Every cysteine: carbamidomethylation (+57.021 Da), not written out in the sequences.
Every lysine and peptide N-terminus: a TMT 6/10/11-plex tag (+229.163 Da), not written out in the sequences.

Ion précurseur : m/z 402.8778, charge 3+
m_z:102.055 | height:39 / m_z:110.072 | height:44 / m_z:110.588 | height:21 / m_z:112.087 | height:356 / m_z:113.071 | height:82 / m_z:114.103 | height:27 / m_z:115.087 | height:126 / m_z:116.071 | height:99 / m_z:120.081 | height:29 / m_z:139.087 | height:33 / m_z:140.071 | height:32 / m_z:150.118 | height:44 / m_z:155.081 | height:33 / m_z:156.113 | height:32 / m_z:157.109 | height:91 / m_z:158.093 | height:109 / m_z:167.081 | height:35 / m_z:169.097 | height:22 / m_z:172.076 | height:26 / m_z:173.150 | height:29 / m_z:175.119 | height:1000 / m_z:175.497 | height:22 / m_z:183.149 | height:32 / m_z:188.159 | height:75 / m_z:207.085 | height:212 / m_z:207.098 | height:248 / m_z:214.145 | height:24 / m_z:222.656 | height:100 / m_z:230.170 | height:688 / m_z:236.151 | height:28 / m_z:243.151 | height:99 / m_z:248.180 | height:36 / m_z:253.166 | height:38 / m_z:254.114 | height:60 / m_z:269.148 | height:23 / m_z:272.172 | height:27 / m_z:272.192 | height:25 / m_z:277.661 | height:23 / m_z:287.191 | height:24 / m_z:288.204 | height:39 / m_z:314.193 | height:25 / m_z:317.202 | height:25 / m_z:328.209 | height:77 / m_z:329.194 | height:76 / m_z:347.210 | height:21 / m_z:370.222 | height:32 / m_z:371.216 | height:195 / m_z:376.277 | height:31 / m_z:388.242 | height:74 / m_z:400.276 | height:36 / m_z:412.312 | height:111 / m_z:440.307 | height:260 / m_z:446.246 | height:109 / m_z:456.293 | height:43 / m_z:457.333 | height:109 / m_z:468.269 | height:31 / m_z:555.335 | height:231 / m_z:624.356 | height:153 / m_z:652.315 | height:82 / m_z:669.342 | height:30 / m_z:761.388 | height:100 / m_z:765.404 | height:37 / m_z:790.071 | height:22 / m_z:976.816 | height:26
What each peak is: 175.119 is y1, 388.242 is y3, 243.151 is y4^2, 440.307 is b2, 555.335 is b3, 157.109 is y1-H2O, 158.093 is y1-NH3, 314.193 is y2-NH3, 371.216 is y3-NH3, 468.269 is y4-NH3, 277.661 is y5-H3PO4^2, 669.342 is y6-H3PO4, 624.356 is b4-H3PO4, 412.312 is a2, 370.222 is precursor-H3PO4^3, 155.081 is int. PG, 112.087 is immonium R-NH3, 230.170 is whole tag
Peptide candidates:
1) PLDS[Phospho]PGRR: confident, 99%
Modifications: phosphorylation on S4
Precursor error: -0.4 ppm
Backbone bonds with an ion: 5 of 7
Species: Homo sapiens
Order not fixed by the main ion series: P1-L2, G6-R7

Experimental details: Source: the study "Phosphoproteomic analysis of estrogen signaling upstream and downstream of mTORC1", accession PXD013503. The material is from Homo sapiens. Experimental condition: strain: MCF-7; material: cells; mixed conditions: estrogen; estrogen plus rapamycin. Instrument of acquisition: Q Exactive.